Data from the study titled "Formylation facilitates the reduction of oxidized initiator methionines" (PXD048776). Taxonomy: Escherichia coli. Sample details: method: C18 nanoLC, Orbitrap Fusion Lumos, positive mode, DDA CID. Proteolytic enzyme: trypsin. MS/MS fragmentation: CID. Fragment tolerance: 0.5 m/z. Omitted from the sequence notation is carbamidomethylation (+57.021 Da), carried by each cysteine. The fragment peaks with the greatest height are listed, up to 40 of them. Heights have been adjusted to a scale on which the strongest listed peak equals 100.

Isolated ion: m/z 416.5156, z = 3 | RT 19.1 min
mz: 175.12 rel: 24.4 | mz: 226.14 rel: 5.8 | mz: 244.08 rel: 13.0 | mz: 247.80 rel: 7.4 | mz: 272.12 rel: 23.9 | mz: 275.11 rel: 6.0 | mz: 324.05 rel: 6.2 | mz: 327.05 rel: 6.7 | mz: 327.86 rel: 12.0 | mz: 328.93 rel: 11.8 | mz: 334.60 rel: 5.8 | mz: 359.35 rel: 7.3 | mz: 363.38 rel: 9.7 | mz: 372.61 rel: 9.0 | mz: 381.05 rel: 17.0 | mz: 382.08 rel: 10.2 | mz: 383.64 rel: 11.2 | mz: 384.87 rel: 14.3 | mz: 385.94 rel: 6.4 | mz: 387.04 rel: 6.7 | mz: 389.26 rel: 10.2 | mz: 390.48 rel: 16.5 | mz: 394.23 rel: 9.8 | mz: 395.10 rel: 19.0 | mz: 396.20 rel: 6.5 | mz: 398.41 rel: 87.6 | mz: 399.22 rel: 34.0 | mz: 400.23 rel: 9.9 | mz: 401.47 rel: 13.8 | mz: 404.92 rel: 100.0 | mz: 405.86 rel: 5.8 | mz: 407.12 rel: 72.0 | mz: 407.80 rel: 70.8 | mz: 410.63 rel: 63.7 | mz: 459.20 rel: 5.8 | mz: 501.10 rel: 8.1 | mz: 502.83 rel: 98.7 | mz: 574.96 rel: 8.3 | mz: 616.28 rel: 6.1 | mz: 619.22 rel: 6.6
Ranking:
1) DQSHLSM(ox)EER [fairly high]
PTMs: oxidation on M7; Molecular formula: C48H78N16O21S; Calculated mass: 1246.5248 Da; Matched intensity: 24%; Bond coverage: 3 of 9; Protein match: Uridine kinase (udk, P0A8F6); Residues: 52-61; Protein's organism: Escherichia coli; Observed mass: 1246.525 Da
Peak labels: 175.12 = y(1); 226.14 = b(2)-H2O; 244.08 = b(2); 410.63 = precursor-H2O+++; 459.20 = y(7)++; 502.83 = y(8)++